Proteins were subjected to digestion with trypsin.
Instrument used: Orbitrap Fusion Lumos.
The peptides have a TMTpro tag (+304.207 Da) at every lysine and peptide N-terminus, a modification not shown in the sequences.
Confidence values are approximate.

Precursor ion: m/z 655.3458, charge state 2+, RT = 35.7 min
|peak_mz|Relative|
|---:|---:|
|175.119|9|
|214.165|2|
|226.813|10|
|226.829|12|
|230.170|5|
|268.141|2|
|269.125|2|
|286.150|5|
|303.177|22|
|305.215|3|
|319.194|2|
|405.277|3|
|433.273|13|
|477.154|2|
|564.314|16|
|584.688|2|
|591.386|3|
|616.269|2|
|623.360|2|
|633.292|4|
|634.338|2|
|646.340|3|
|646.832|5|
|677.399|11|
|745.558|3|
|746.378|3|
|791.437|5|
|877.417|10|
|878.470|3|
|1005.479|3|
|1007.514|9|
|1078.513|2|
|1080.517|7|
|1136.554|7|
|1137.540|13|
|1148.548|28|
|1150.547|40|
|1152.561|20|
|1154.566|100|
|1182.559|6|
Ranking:
- QMINSEQR (prob. 99%)
Modifications: only the fixed ones
Precursor mass error: -0.8 ppm
Bonds covered: 7 of 7
Observed mass: 1308.677 Da
Ions assigned:
  175.119 y1
  286.150 y2-17
  303.177 y2
  305.215 cleaved tag
  405.277 a1
  433.273 b1
  564.314 b2
  616.269 y5-17
  633.292 y5
  646.340 prec-18^2
  646.832 prec-17^2
  677.399 b3
  746.378 y6
  791.437 b4
  877.417 y7
  878.470 b5
  1007.514 b6